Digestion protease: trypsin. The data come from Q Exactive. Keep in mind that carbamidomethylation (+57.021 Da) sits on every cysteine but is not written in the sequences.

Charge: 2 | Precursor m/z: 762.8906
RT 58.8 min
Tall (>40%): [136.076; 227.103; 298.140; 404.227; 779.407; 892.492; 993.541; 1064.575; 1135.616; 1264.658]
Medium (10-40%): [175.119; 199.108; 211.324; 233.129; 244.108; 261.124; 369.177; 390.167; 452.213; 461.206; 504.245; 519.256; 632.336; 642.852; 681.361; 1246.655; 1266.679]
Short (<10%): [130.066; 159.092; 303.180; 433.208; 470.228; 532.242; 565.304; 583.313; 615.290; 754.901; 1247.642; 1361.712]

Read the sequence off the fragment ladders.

At charge 2+, a precursor m/z of 762.8906 gives a neutral mass of 1523.767 Da.

y ions: C-terminus first, starting mass water plus a proton (19.018):
y1 175.119: +156.101 = R
y2 303.180: +128.061 = Q
y3 404.227: +101.047 = T
y4 519.256: +115.029 = D
y5 632.336: +113.080 = L/I
y6 779.407: +147.071 = F
y7 892.492: +113.085 = L/I
y8 993.541: +101.049 = T
y9 1064.575: +71.034 = A
y10 1135.616: +71.041 = A
y11 1264.658: +129.042 = E
y12 1361.712: +97.054 = P
MH+ - last y ion: 163.06 = Y

The b ions, taken from the N-terminus, build up from a proton (1.007):
b2 261.124: +260.117 = maybe L/I + M(+15.99), or P + Y; order not shown
b3 390.167: +129.043 = E
b4 461.206: +71.039 = A
b5 532.242: +71.036 = A

Sequence matched: YPEAATLFIDTQR (theoretical mass 1523.762 Da). The ladders do not distinguish L from I.

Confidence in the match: 99%
Annotation:
136.076	imm. Y
175.119	y1
199.108	internal PE-CO
227.103	internal PE
233.129	a2
261.124	b2
298.140	internal PEA
303.180	y2
369.177	internal PEAA
390.167	b3
404.227	y3
433.208	a4
461.206	b4
470.228	internal PEAAT
504.245	a5
519.256	y4
532.242	b5
583.313	internal PEAATL
632.336	y5
681.361	y12++
779.407	y6
892.492	y7
993.541	y8
1064.575	y9
1135.616	y10
1246.655	y11-H2O
1247.642	y11-NH3
1264.658	y11
1361.712	y12